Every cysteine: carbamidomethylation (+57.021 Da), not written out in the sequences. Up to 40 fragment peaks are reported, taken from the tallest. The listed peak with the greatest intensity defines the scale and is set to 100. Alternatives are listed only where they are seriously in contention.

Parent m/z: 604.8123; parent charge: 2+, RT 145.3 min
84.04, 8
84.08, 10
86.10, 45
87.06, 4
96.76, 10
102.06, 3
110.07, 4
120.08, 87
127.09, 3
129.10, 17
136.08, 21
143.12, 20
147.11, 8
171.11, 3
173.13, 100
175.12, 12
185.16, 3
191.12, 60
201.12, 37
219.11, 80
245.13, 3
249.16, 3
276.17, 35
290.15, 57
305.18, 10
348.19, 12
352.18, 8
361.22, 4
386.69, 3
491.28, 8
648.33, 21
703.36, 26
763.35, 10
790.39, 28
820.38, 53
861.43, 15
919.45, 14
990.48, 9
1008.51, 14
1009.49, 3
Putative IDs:
  SIFASPDSVTGK (confident)
Mods: none | Theoretical neutral mass: 1207.6085 Da | Precursor mass error: +1.3 ppm | Matched intensity: 63% | Bond coverage: 7 of 11 | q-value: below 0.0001 | Protein match: Survival of motor neuron-related-splicing factor 30 (TRIADDRAFT_5809, B3S2B8) | Protein positions: 196-207 | Precursor neutral mass: 1207.610 Da
Explained peaks:
84.08 immonium K-NH3
86.10 immonium L/I
120.08 immonium F
129.10 y1-H2O
147.11 y1
173.13 a2
191.12 int. FA-CO
201.12 b2
219.11 int. FA
305.18 y3
348.19 b3
352.18 y7²⁺
386.69 y8-H2O²⁺
491.28 y5
703.36 y7
790.39 y8
861.43 y9

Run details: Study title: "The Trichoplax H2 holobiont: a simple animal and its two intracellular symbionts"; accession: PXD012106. Biological source: Trichoplax sp. H2. Conditions of this sample: material: whole animals. The digesting enzyme was trypsin. Which instrument and fragmentation? Q Exactive and HCD.